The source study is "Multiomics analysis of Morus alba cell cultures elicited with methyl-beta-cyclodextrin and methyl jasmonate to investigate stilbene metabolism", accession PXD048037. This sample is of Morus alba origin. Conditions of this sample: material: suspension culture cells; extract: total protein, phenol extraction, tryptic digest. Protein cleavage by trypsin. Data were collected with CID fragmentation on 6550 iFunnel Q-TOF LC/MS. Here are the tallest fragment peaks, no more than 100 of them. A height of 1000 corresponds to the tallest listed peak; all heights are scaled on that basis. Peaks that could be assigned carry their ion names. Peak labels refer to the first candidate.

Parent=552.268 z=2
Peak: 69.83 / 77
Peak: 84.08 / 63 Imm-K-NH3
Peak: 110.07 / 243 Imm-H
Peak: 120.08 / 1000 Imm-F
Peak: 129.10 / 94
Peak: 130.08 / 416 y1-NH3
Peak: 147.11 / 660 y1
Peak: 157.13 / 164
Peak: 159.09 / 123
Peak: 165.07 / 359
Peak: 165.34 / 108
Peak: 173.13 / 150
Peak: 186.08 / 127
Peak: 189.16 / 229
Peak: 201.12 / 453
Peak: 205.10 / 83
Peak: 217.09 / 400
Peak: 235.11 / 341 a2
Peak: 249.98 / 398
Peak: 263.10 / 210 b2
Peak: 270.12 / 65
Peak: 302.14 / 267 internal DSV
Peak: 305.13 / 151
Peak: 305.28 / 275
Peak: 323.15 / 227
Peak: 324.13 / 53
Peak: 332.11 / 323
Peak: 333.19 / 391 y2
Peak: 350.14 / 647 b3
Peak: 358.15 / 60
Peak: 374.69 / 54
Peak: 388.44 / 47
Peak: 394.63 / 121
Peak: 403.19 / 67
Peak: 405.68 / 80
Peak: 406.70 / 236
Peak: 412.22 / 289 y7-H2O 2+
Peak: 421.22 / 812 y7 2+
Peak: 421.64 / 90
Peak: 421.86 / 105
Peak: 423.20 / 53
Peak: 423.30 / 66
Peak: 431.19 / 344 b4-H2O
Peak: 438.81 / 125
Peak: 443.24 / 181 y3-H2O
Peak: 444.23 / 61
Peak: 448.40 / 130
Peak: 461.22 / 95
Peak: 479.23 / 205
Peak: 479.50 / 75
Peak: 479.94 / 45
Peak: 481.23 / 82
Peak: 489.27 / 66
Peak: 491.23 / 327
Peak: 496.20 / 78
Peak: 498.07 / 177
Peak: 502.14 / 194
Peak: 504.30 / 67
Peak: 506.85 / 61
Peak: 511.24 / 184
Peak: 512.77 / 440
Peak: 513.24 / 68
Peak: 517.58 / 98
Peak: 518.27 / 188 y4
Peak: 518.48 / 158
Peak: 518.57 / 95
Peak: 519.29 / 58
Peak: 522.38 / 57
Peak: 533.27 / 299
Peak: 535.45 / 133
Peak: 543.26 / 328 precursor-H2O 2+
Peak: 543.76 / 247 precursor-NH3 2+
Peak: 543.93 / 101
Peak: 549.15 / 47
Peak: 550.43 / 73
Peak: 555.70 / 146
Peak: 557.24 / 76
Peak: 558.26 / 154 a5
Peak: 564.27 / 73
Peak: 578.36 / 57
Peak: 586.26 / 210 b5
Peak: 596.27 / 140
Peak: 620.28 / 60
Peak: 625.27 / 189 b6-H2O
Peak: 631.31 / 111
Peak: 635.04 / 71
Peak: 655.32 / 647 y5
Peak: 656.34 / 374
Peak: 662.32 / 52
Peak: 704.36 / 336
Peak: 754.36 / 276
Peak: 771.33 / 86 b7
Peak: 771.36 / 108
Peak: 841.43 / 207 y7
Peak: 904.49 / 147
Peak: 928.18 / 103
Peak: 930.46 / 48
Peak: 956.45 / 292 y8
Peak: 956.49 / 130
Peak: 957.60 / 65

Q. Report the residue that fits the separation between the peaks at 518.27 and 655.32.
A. Taking the difference yields 137.05, in agreement with histidine (H), residue mass 137.06.

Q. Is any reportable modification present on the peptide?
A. No, none to report.

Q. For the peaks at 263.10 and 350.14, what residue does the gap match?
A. The two peaks differ by 87.04; this matches serine (S), residue mass 87.03.

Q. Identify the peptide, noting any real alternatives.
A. FDSVHGQWK
P(correct): 0.99

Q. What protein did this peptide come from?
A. Glyceraldehyde-3-phosphate dehydrogenase (L484_006727, W9RTC6, Morus notabilis), residues 52 to 60.

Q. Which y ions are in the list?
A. y1, y2, y4, y5, y7 and y8.

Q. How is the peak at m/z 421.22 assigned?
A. mz=421.22; ion=y7 2+; description=the last 7 residues (SVHGQWK), charge 2+

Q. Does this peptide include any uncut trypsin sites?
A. No.